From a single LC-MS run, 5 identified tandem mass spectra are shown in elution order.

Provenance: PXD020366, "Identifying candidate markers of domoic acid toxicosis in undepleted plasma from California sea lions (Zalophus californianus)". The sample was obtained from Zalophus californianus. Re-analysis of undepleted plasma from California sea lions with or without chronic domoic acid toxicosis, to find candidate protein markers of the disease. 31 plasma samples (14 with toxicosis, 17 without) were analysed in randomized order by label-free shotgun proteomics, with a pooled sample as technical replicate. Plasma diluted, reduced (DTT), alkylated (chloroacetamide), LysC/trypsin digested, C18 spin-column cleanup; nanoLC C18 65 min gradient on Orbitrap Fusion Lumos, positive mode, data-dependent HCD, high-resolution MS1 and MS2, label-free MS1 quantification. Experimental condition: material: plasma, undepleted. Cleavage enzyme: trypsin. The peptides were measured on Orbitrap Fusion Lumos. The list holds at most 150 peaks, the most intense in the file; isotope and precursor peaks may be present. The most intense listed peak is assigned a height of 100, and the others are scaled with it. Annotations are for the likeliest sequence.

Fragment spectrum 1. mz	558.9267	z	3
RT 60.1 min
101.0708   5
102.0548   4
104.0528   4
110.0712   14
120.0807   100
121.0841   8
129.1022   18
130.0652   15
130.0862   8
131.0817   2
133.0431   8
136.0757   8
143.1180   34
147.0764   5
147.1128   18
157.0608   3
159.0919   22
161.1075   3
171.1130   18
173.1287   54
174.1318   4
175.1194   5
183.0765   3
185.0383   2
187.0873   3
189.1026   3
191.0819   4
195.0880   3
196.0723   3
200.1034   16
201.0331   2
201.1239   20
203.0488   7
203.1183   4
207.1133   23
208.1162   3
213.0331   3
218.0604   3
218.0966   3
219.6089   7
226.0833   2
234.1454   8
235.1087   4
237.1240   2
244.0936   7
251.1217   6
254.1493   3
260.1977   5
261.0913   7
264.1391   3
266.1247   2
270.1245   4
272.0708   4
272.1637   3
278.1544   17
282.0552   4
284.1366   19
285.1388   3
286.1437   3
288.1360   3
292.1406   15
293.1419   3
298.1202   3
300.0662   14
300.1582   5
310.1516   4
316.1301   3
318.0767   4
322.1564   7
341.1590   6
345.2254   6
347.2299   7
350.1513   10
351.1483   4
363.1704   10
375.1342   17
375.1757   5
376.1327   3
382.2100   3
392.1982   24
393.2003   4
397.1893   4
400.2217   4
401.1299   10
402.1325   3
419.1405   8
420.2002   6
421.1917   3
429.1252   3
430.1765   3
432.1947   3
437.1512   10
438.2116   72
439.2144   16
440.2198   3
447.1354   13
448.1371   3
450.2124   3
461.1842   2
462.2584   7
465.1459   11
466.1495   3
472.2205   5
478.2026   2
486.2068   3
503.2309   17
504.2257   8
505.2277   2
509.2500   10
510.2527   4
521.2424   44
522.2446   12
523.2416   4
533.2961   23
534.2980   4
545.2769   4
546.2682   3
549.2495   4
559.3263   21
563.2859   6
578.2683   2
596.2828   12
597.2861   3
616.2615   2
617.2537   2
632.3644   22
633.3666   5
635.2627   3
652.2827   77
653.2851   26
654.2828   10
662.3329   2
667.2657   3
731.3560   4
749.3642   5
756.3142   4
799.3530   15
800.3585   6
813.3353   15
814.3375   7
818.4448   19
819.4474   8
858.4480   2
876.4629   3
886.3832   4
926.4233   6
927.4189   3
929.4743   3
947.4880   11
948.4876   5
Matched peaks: y1 +Q (147.0764) | y2 +H (284.1366) | y3 +G (341.1590) | y4 +P (438.2116) | y4 2+ (219.6089) | y5 +A (509.2500) | y6 +S (596.2828) | y7 +C(cam) (756.3142) | y8 +G (813.3353) | y9 +L (926.4233) | b2 +SI (201.1239) | b3 +A (272.1637) | b4 +Q (400.2217) | b5 +Y (563.2859) | b6 +W (749.3642) | y2-H2O (266.1247) | y4-H2O (420.2002) | y6-H2O (578.2683) | b3-H2O (254.1493) | b4-H2O (382.2100) | b5-H2O (545.2769) | b6-H2O (731.3560) | a2 (173.1287) | int. PGH (292.1406) | int. AQY (363.1704) | int. GC(cam)SA (376.1327) | int. AQYW (549.2495) | imm(Q) (101.0708) | imm(H) (110.0712) | imm(C(cam)) (133.0431) | imm(Y) (136.0757) | imm(W) (159.0919) | a2 isotope (174.1318) | y2 isotope (285.1388) | int. PGH isotope (293.1419) | y4 isotope (439.2144) | y4 2nd isotope (440.2198) | y5 isotope (510.2527) | y6 isotope (597.2861) | y8 isotope (814.3375) | y9 isotope (927.4189)
Putative peptide: SIAQYWLGC(cam)SAPGHQ
Est. probability: 99%
Calculated monoisotopic mass: 1673.7620 Da | Share of listed intensity explained: 29% | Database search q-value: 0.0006

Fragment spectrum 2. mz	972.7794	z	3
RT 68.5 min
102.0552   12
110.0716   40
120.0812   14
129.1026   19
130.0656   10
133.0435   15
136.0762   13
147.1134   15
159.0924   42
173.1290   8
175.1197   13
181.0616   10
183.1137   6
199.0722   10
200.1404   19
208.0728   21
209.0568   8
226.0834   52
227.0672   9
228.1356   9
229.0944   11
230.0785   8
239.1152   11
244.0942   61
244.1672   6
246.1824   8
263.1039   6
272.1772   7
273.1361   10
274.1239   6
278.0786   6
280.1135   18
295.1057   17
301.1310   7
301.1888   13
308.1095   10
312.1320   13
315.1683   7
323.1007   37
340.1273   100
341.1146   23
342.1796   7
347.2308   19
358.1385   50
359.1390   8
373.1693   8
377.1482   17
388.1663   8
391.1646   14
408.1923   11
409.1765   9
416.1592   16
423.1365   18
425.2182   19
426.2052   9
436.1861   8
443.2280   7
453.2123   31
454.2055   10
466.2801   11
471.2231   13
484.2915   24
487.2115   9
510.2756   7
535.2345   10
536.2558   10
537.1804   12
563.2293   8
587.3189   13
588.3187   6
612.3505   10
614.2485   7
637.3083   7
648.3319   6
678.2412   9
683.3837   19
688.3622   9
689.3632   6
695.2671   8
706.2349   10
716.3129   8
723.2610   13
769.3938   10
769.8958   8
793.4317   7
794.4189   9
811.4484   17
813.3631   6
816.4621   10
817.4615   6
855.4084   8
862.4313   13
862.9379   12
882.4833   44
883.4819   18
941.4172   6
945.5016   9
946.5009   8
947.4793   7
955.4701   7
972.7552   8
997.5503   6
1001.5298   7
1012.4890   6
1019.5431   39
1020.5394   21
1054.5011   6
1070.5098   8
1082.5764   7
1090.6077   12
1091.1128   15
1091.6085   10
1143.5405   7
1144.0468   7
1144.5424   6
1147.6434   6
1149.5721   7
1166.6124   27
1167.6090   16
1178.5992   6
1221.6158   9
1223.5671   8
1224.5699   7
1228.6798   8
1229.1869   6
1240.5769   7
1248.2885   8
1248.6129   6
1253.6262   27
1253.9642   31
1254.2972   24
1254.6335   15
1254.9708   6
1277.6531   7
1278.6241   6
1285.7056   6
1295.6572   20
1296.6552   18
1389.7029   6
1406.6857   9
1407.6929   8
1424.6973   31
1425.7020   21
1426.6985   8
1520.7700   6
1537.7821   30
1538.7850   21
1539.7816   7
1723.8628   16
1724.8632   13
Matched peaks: y1 +K (147.1134) | y2 +V (246.1824) | y3 +T (347.2308) | y4 +H (484.2915) | y5 +Q (612.3505) | y6 +A (683.3837) | y7 +Q (811.4484) | y8 +A (882.4833) | y9 +H (1019.5431) | y9 2+ (510.2756) | y10 +F (1166.6124) | y11 +E (1295.6572) | y11 2+ (648.3319) | y12 +E (1424.6973) | y13 +L (1537.7821) | y13 2+ (769.3938) | y14 +W (1723.8628) | y14 2+ (862.4313) | y15 2+ +W (955.4701) | y16 2+ +N (1012.4890) | y18 2+ +FD (1143.5405) | y19 2+ +C(cam) (1223.5671) | b2 +EN (244.0942) | b3 +N (358.1385) | b4 +L (471.2231) | y1-H2O (129.1026) | y4-H2O (466.2801) | y7-H2O (793.4317) | y7-NH3 (794.4189) | y9-H2O (1001.5298) | y11-H2O (1277.6531) | y11-NH3 (1278.6241) | y12-H2O (1406.6857) | y13-NH3 (1520.7700) | b2-H2O (226.0834) | b2-NH3 (227.0672) | b3-H2O (340.1273) | b3-NH3 (341.1146) | b4-H2O (453.2123) | a1 (102.0552) | a4 (443.2280) | int. NL-CO (200.1404) | int. NL (228.1356) | int. NN (229.0944) | int. DN (230.0785) | int. HT (239.1152) | int. FD (263.1039) | int. NW-CO (273.1361) | int. LC(cam) (274.1239) | int. C(cam)F-CO (280.1135) | int. NW (301.1310) | int. C(cam)F (308.1095) | int. NNL (342.1796) | int. WW (373.1693) | int. FDN (377.1482) | int. NLC(cam) (388.1663) | int. DNW (416.1592) | int. C(cam)FD (423.1365) | int. NWW (487.2115) | int. NLC(cam)F (535.2345) | int. C(cam)FDN (537.1804) | int. FDNW (563.2293) | imm(H) (110.0716) | imm(F) (120.0812) | imm(C(cam)) (133.0435) | imm(W) (159.0924) | b3 isotope (359.1390) | y13 2+ isotope (769.8958) | y14 2+ isotope (862.9379) | y8 isotope (883.4819) | y9 isotope (1020.5394) | y18 2+ isotope (1144.0468) | y18 2+ 2nd isotope (1144.5424) | y10 isotope (1167.6090) | y11 isotope (1296.6552) | y12-H2O isotope (1407.6929) | y12 isotope (1425.7020) | y12 2nd isotope (1426.6985) | y13 isotope (1538.7850) | y13 2nd isotope (1539.7816) | y14 isotope (1724.8632)
Putative peptide: ENNLC(cam)FDNWWLEEFHAQAQHTVK
Est. probability: 99%
Calculated monoisotopic mass: 2915.3086 Da | Share of listed intensity explained: 66% | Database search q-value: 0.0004

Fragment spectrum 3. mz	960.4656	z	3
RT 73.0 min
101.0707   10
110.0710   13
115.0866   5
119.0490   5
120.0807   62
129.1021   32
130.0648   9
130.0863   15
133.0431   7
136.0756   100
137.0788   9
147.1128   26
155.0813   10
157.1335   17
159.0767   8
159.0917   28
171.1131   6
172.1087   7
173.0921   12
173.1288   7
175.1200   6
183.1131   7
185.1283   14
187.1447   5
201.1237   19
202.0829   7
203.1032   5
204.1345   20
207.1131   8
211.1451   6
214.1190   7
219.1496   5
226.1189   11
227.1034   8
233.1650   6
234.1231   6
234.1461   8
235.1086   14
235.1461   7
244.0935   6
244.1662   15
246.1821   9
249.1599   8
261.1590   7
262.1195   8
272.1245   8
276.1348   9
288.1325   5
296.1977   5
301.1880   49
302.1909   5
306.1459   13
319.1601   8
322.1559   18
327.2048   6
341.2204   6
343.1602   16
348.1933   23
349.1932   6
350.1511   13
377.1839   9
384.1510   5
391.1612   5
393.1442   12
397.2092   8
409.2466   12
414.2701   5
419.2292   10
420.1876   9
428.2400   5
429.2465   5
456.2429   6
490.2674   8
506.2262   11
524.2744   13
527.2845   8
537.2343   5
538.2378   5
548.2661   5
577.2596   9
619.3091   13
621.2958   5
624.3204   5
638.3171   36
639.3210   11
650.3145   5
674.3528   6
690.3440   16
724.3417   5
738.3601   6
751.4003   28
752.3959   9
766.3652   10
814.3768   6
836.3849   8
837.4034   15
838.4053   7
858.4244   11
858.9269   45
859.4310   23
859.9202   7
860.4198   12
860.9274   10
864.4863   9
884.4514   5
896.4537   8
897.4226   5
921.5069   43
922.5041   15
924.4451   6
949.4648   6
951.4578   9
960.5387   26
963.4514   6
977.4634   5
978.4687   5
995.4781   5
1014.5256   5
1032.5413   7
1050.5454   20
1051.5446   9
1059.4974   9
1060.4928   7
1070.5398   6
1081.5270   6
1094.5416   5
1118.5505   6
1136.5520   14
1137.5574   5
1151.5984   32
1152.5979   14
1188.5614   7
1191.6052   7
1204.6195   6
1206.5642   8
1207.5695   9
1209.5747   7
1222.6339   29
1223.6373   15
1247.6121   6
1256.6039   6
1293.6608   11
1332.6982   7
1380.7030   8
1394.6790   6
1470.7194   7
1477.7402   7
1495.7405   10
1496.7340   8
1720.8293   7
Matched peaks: y1 +K (147.1128) | y2 +V (246.1821) | y3 +Y (409.2466) | y4 +D (524.2744) | y5 +N (638.3171) | y6 +I (751.4003) | y7 +L (864.4863) | y8 +G (921.5069) | y9 +E (1050.5454) | y10 +T (1151.5984) | y11 +A (1222.6339) | y12 +A (1293.6608) | y13 +S (1380.7030) | y14 +D (1495.7405) | y18 2+ (978.4687) | b2 +AL (185.1283) | b3 +Y (348.1933) | b4 +A (419.2292) | b5 +A (490.2674) | b6 +E (619.3091) | b7 +A (690.3440) | b9 +FS (924.4451) | b10 +A (995.4781) | b12 +NF (1256.6039) | y1-H2O (129.1021) | y1-NH3 (130.0863) | y5-NH3 (621.2958) | y9-H2O (1032.5413) | y11-H2O (1204.6195) | b10-H2O (977.4634) | a2 (157.1335) | a9 (896.4537) | int. AT-H2O (155.0813) | int. SA (159.0767) | int. GL (171.1131) | int. AT (173.0921) | int. YA-CO (207.1131) | int. NF-CO (234.1231) | int. YA (235.1086) | int. QD (244.0935) | int. NF (262.1195) | int. AAE (272.1245) | int. FQ (276.1348) | int. YAA (306.1459) | int. LIN (341.2204) | int. IND (343.1602) | int. AFSA (377.1839) | int. FQD (391.1612) | int. NDY (393.1442) | int. FSAN (420.1876) | int. LIND (456.2429) | int. INDY (506.2262) | imm(Q) (101.0707) | imm(F) (120.0807) | imm(Y) (136.0756) | imm(Y) isotope (137.0788) | b3 isotope (349.1932) | y5 isotope (639.3210) | y8 isotope (922.5041) | y9 isotope (1051.5446) | y10 isotope (1152.5979) | y11 isotope (1223.6373) | y14 isotope (1496.7340)
Putative peptide: ALYAAEAFSANFQDSAATEGLINDYVK
Est. probability: 99%
Calculated monoisotopic mass: 2878.3661 Da | Share of listed intensity explained: 54% | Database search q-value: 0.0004

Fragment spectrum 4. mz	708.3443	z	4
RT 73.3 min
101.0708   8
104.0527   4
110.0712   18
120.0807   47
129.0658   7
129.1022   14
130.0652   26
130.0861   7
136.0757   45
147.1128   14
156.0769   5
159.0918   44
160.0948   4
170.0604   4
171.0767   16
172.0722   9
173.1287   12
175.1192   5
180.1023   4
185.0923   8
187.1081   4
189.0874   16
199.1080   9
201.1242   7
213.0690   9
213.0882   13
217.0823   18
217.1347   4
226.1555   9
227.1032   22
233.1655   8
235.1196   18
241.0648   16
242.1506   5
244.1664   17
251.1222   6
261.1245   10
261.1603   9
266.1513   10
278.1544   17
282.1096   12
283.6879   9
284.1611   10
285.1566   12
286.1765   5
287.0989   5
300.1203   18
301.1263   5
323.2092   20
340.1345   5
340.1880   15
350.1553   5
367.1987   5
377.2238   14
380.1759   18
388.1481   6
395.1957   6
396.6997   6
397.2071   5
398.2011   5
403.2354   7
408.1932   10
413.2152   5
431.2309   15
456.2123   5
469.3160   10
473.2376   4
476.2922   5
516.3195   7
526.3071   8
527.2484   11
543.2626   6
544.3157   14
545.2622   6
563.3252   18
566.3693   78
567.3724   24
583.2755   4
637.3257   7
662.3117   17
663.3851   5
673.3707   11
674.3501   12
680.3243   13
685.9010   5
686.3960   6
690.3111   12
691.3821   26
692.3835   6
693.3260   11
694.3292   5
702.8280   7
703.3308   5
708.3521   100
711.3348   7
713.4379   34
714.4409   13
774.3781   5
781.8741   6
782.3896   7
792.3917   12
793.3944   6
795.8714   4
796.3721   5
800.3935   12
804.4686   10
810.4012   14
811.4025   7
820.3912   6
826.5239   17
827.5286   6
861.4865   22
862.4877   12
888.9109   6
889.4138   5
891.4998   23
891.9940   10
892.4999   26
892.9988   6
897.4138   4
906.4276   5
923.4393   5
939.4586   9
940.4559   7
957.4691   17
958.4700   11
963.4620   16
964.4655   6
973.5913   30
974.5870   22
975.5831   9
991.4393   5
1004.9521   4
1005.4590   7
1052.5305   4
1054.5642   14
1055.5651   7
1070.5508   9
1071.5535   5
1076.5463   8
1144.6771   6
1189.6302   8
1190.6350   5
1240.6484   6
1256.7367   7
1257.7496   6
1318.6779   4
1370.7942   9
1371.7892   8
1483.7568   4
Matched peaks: y1 +K (147.1128) | y2 +M (278.1544) | y3 +V (377.2238) | y4 +V (476.2922) | y5 +S (563.3252) | y6 +Q (691.3821) | y7 +L (804.4686) | y8 +S (891.4998) | y9 +Y (1054.5642) | y10 +W (1240.6484) | y12 +GW (1483.7568) | b2 +TD (217.0823) | b4 +NG (388.1481) | b8 (923.4393) | b12 2+ (702.8280) | b13 2+ +W (795.8714) | b14 2+ +W (888.9109) | y1-H2O (129.1022) | y1-NH3 (130.0861) | y2-NH3 (261.1245) | y6-H2O (673.3707) | y6-NH3 (674.3501) | b6-NH3 (583.2755) | b16-H2O 2+ (1004.9521) | a2 (189.0874) | precursor 4+ (708.3521) | int. NGI (285.1566) | int. SVV (286.1765) | int. DNG (287.0989) | imm(Q) (101.0708) | imm(M) (104.0527) | imm(H) (110.0712) | imm(Y) (136.0757) | imm(W) (159.0918) | imm(W) isotope (160.0948) | y6 isotope (692.3835) | b12 2+ isotope (703.3308) | b13 2+ isotope (796.3721) | b14 2+ isotope (889.4138) | b16-H2O 2+ isotope (1005.4590) | y9 isotope (1055.5651)
Putative peptide: TDNGIVWHTWHGWWYSLQSVVMK
Est. probability: 99%
Calculated monoisotopic mass: 2829.3486 Da | Share of listed intensity explained: 32% | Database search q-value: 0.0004

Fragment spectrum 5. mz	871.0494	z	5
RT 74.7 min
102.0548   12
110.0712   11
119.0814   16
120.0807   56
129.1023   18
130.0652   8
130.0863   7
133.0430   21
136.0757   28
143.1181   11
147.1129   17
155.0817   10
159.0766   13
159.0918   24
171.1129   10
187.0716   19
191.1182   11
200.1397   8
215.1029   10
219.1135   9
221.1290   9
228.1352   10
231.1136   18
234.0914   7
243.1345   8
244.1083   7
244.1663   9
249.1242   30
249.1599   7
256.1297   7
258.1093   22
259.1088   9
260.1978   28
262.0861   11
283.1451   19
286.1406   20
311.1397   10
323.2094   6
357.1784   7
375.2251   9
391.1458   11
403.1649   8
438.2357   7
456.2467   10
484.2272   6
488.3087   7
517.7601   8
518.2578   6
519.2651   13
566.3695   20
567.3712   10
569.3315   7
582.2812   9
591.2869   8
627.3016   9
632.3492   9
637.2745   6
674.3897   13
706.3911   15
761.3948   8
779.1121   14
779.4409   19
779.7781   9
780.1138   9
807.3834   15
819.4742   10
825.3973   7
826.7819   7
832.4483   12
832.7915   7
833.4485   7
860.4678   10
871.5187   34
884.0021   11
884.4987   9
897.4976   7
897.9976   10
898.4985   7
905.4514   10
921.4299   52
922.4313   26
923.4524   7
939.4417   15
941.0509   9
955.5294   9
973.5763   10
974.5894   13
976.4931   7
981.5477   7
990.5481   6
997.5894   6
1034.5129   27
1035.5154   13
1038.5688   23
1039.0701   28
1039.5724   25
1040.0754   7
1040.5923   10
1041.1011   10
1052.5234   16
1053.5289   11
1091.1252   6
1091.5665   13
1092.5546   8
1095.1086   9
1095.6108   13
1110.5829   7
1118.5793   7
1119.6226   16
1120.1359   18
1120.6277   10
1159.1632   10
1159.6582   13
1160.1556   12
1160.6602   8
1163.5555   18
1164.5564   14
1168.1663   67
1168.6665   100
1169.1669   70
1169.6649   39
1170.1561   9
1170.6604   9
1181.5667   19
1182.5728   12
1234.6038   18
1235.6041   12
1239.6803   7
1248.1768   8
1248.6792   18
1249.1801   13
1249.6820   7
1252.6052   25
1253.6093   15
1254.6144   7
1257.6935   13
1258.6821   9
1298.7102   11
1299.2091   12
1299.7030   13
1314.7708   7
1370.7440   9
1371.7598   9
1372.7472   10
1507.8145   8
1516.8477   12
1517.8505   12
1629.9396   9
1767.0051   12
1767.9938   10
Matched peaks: y1 +K (147.1129) | y2 +L (260.1978) | y3 +D (375.2251) | y4 +L (488.3087) | y5 +W (674.3897) | y6 +W (860.4678) | y10 (1314.7708) | y12 +MA (1516.8477) | y13 +I (1629.9396) | y14 +H (1767.0051) | y14 2+ (884.0021) | y17 2+ +SLL (1040.5923) | y18 2+ +T (1091.1252) | y19 2+ +G (1119.6226) | y20 2+ +P (1168.1663) | y20 3+ (779.1121) | y21 2+ +C(cam) (1248.1768) | y21 3+ (832.4483) | y22 2+ +T (1298.7102) | b8 (825.3973) | b9 +N (939.4417) | b10 +L (1052.5234) | b11 +E (1181.5667) | b11 2+ (591.2869) | b12 +A (1252.6052) | y1-H2O (129.1023) | y1-NH3 (130.0863) | y7-H2O (955.5294) | y20-H2O 2+ (1159.1632) | y21-NH3 2+ (1239.6803) | b2-H2O (259.1088) | b4-H2O (403.1649) | b6-H2O (637.2745) | b8-H2O (807.3834) | b9-H2O (921.4299) | b10-H2O (1034.5129) | b10-H2O 2+ (517.7601) | b11-H2O (1163.5555) | b11-H2O 2+ (582.2812) | b12-H2O (1234.6038) | a1 (102.0548) | a2 (249.1242) | int. GI-CO (143.1181) | int. PG (155.0817) | int. GT (159.0766) | int. GI (171.1129) | int. DA (187.0716) | int. AF-CO (191.1182) | int. IN-CO (200.1397) | int. VD (215.1029) | int. AF (219.1135) | int. IN (228.1352) | int. TC(cam)-CO (234.0914) | int. LE (243.1345) | int. PGT (256.1297) | int. DAA (258.1093) | int. TC(cam) (262.0861) | int. AVD (286.1406) | int. NLE (357.1784) | int. PGTSL (456.2467) | int. PGTSLL (569.3315) | imm(H) (110.0712) | imm(F) (120.0807) | imm(C(cam)) (133.0430) | imm(W) (159.0918) | b10-H2O 2+ isotope (518.2578) | y20 3+ isotope (779.4409) | y20 3+ 2nd isotope (779.7781) | y20 3+ 3rd isotope (780.1138) | y14 2+ isotope (884.4987) | b9-H2O isotope (922.4313) | b10-H2O isotope (1035.5154) | y17 2+ isotope (1041.1011) | b10 isotope (1053.5289) | y20-H2O 2+ isotope (1159.6582) | y20-H2O 2+ 2nd isotope (1160.1556) | y20-H2O 2+ 3rd isotope (1160.6602) | b11-H2O isotope (1164.5564) | y20 2+ isotope (1168.6665) | y20 2+ 2nd isotope (1169.1669) | y20 2+ 3rd isotope (1169.6649) | b11 isotope (1182.5728) | b12-H2O isotope (1235.6041) | y21 2+ isotope (1248.6792) | y21 2+ 2nd isotope (1249.1801) | y21 2+ 3rd isotope (1249.6820) | b12 isotope (1253.6093) | b12 2nd isotope (1254.6144) | y22 2+ isotope (1299.2091) | y22 2+ 2nd isotope (1299.7030) | y12 isotope (1517.8505) | y14 isotope (1767.9938)
Putative peptide: EFGSPHGINLEAVDAAFTC(cam)PGTSLLHIMAGRKLWWLDLK
Est. probability: 99%
Calculated monoisotopic mass: 4350.2082 Da | Share of listed intensity explained: 69% | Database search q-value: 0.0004